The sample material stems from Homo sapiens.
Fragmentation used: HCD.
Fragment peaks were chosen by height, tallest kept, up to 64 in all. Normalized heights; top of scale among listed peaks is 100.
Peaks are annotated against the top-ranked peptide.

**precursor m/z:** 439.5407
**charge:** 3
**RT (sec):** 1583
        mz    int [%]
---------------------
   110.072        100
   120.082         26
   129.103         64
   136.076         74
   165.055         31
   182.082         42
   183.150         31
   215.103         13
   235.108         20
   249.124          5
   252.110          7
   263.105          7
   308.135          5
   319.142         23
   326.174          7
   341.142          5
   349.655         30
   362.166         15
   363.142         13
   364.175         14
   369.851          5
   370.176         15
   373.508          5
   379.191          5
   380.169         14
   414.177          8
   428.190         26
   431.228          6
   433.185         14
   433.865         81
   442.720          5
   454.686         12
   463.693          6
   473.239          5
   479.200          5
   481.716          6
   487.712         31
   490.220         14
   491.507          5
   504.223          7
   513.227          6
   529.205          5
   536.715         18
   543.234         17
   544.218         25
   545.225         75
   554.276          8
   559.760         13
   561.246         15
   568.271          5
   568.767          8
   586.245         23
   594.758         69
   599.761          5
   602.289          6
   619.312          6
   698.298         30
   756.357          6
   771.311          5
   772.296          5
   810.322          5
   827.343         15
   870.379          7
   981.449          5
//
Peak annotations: imm. H 110.072; imm. F 120.082; imm. Y 136.076; y1 182.082; internal-VD 215.103; internal-DF-CO 235.108; internal-NH 252.110; internal-DF 263.105; y2 319.142; b3-NH3 326.174; y5-NH3++ 341.142; y5++ 349.655; b6-NH3++ 370.176; internal-HQN 380.169; y6++ 414.177; y3 433.185; prec-NH3+++ 433.865; b7++ 442.720; b4-NH3 473.239; y7-NH3++ 479.200; y7++ 487.712; internal-DFEH 529.205; y8-NH3++ 536.715; y4-H2O 543.234; y4-NH3 544.218; y8++ 545.225; b9-NH3++ 559.760; y4 561.246; b9++ 568.271; y9-NH3++ 586.245; y9++ 594.758; b5-NH3 602.289; b5 619.312; y5 698.298; y6-NH3 810.322; y6 827.343; b8-NH3 981.449
Candidate: KVDFEHQNHY
Reliability: almost certain, 99%
PTMs: none; Calculated mass: 1315.5945 Da; Share of listed intensity explained: 73%; Backbone bonds with an ion: 9 of 9; Taxon: Homo sapiens; Precursor neutral mass: 1315.600 Da